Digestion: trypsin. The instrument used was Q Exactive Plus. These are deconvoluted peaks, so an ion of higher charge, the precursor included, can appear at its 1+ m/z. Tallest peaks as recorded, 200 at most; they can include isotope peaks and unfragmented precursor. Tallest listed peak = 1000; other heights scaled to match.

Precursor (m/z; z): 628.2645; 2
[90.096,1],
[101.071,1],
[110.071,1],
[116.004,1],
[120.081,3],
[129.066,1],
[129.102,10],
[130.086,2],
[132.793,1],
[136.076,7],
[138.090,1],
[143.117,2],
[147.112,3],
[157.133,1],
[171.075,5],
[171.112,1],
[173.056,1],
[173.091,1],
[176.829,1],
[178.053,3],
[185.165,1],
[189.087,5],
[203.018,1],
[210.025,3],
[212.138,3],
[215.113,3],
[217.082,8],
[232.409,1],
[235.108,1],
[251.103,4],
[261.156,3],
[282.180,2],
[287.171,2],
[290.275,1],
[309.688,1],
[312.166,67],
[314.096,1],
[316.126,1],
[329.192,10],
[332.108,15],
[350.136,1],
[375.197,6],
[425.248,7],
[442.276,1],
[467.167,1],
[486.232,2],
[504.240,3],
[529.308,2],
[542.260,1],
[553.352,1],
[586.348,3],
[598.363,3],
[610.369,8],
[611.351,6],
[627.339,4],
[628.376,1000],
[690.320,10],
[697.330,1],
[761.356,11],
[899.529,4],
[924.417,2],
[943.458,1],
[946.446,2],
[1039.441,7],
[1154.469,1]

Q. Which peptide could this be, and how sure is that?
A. TDDYAWENNK
Confidence: secure, 99%
Not ruled out: -

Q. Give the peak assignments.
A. [(332.108, "b3"), (761.356, "y6"), (129.102, "y1-18"), (690.320, "y5"), (217.082, "b2"), (1039.441, "y8"), (136.076, "immonium Y"), (375.197, "y3"), (189.087, "a2"), (147.112, "y1"), (261.156, "y2"), (504.240, "y4"), (924.417, "y7"), (486.232, "y4-18"), (130.086, "y1-17"), (314.096, "b3-18"), (1154.469, "y9"), (350.136, "internal DYA")]

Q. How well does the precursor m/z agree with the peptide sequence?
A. Theoretical m/z = 628.2649, thus error = -0.7 ppm.

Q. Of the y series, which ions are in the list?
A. y1, y2, y3, y4, y5, y6, y7, y8 and y9.

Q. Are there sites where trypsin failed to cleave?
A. No.